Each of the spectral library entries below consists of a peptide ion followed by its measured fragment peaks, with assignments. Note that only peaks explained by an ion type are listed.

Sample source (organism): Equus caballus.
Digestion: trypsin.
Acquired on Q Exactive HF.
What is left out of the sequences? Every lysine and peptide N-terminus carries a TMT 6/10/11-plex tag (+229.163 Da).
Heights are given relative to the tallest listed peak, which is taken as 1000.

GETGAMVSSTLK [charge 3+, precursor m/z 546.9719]
- 187.1076	50 "internal VS"
- 230.1701	565 "cleaved tag"
- 245.1832	15 "y2 2+"
- 287.1914	36 "b1"
- 376.2753	744 "y1"
- 388.2386	20 "a2"
- 416.2341	63 "b2"
- 489.2874	18 "a3"
- 489.3596	361 "y2"
- 517.2820	30 "b3"
- 572.3967	18 "y3-H2O"
- 574.3029	293 "b4"
- 590.4072	131 "y3"
- 617.3453	295 "a5"
- 645.3401	1000 "b5"
- 659.4280	15 "y4-H2O"
- 677.4391	152 "y4"
- 746.4619	14 "y5-H2O"
- 748.3860	134 "a6"
- 764.4711	225 "y5"
- 776.3804	617 "b6"
- 847.4547	21 "a7"
- 863.5388	28 "y6"
- 875.4489	62 "b7"
- 962.4803	20 "b8"
Match confidence: almost certain, 99%

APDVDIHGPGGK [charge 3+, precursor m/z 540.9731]
- 110.0715	1000 "imm(H)"
- 155.0815	27 "internal GP"
- 167.0926	44 "internal HG-CO"
- 185.0920	76 "internal PD-CO"
- 195.0875	114 "internal HG"
- 201.1232	34 "internal DI-CO"
- 213.0867	243 "internal PD"
- 223.1550	27 "internal IH-CO"
- 229.1180	11 "internal DI"
- 230.1700	346 "cleaved tag"
- 251.1499	72 "internal IH"
- 273.2121	66 "a1"
- 294.1889	39 "y4 2+"
- 301.2070	162 "b1"
- 308.1705	25 "internal IHG"
- 312.1552	12 "internal PDV"
- 322.6998	15 "y5 2+"
- 376.2754	137 "y1"
- 391.2289	90 "y6 2+"
- 427.1818	67 "internal PDVD"
- 433.2967	64 "y2"
- 489.2682	25 "b7 2+"
- 490.3182	156 "y3"
- 513.2869	188 "b3"
- 517.7766	22 "b8 2+"
- 587.3710	318 "y4"
- 612.3553	52 "b4"
- 644.3922	493 "y5"
- 727.3817	770 "b5"
- 781.4515	24 "y6"
- 812.4711	48 "a6"
- 840.4659	186 "b6"
Match confidence: almost certain, 99%